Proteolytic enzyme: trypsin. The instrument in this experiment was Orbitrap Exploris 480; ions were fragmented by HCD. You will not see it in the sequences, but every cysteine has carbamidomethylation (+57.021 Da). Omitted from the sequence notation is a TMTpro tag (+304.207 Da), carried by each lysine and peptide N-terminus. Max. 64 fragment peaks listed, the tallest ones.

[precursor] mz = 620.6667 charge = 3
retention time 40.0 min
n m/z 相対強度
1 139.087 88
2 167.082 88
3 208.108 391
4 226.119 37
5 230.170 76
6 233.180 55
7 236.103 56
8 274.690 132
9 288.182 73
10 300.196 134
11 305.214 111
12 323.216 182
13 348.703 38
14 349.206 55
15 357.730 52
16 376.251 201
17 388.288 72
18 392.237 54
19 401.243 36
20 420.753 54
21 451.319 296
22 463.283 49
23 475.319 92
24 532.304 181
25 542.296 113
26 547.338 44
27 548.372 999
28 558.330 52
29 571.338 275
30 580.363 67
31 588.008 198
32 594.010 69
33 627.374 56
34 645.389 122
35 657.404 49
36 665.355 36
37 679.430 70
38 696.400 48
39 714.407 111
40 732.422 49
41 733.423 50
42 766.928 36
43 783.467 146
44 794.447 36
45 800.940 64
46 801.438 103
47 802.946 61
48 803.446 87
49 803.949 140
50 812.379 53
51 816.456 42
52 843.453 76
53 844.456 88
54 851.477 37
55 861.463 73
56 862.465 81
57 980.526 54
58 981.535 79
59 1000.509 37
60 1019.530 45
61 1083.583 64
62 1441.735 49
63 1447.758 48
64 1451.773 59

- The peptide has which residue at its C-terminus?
  The residue is lysine (K).

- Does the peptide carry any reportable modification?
  Yes. Present: phosphorylation on S5.

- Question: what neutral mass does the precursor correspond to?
  1858.978 Da, found by subtracting 1.00728 from the m/z and multiplying the difference by 3.

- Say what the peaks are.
  m/z 288.182: b_2^2
m/z 305.214: intact tag
m/z 420.753: b_5-H3PO4^2
m/z 451.319: y_1
m/z 542.296: b_8-H3PO4^2
m/z 558.330: b_2-NH3
m/z 580.363: y_2
m/z 588.008: p-H3PO4^3
m/z 657.404: b_3-NH3
m/z 679.430: y_3
m/z 851.477: y_5
m/z 1083.583: b_8-H3PO4
m/z 1441.735: y_10

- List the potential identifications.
  NRVPS[Phospho]AGDVEK
Assignment confidence: very strong
Other possibilities: none in contention

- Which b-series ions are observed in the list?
  b2.